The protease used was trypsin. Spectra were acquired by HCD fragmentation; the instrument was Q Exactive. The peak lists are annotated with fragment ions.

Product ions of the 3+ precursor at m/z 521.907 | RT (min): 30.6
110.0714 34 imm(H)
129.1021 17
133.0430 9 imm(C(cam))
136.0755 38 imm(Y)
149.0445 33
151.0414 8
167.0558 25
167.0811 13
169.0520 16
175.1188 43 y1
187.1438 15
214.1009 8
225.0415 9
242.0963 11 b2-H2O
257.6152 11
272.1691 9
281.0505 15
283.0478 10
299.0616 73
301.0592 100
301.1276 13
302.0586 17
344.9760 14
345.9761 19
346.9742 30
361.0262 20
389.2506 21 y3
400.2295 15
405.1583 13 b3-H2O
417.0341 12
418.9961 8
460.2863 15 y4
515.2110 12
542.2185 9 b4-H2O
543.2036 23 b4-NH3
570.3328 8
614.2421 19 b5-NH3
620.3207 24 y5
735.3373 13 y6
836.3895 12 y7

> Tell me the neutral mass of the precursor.
By the relation M = (m/z − 1.00728) × 3, M is 1562.699 Da.

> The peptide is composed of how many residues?
It has 13 residues.

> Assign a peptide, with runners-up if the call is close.
QMYHAPTDC(cam)ATIR (near certain)